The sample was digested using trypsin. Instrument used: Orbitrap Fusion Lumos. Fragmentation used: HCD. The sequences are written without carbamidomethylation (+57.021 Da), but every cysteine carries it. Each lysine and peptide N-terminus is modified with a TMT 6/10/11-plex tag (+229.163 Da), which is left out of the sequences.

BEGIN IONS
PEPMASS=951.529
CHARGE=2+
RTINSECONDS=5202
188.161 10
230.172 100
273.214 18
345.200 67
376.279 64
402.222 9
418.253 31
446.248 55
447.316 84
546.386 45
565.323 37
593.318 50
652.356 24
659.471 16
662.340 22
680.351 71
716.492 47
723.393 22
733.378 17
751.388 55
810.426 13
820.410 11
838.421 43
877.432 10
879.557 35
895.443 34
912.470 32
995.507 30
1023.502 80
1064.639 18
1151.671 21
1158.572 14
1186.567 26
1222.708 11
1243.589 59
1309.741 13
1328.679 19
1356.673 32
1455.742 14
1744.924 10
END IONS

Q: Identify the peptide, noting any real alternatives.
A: DTFSASGQYGLVAK [99%]

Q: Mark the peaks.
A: 230.172 (tag ion), 345.200 (b1), 376.279 (y1), 418.253 (a2), 446.248 (b2), 447.316 (y2), 546.386 (y3), 565.323 (a3), 593.318 (b3), 652.356 (a4), 659.471 (y4), 662.340 (b4-H2O), 680.351 (b4), 716.492 (y5), 723.393 (a5), 733.378 (b5-H2O), 751.388 (b5), 810.426 (a6), 820.410 (b6-H2O), 838.421 (b6), 877.432 (b7-H2O), 879.557 (y6), 895.443 (b7), 995.507 (a8), 1023.502 (b8), 1064.639 (y8), 1151.671 (y9), 1158.572 (a9), 1186.567 (b9), 1222.708 (y10), 1243.589 (b10), 1309.741 (y11), 1328.679 (a11), 1356.673 (b11), 1455.742 (b12)

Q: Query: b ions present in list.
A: b1, b2, b3, b4, b5, b6, b7, b8, b9, b10, b11 and b12.